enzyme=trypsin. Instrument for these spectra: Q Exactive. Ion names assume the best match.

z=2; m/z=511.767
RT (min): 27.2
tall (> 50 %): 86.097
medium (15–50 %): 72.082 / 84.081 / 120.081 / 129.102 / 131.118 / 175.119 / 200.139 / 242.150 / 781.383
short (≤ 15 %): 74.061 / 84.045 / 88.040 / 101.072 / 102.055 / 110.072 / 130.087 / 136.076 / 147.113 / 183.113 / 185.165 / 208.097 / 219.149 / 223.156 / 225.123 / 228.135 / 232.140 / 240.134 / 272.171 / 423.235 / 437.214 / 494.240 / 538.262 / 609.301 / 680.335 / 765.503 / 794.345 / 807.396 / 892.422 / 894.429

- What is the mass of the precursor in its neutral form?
  Subtract 1.00728 from the m/z and multiply the result by 2: 1021.519 Da.

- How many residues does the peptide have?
  Peptide length = 9 residues.

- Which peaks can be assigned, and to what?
  y1 +R at 175.12, y3 +TF at 423.24, y4 +D at 538.26, y5 +A at 609.30, y6 +A at 680.34, y7 +T at 781.38, b2 +LQ at 242.15, y8-NH3 at 892.42, b2-NH3 at 225.12, imm(T) at 74.06, imm(Q-NH3) at 84.05, imm(L/I) at 86.10, imm(D) at 88.04, imm(Q) at 101.07, imm(F) at 120.08

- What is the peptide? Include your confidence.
  LQTAADTFR
Estimated confidence: 99%

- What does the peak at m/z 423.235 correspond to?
  That's y3 at m/z 423.235, in other words the last 3 residues (TFR), charge 1+.

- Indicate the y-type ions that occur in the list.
  y1, y3, y4, y5, y6 and y7.

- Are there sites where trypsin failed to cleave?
  None were missed.

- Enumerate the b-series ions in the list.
  b2.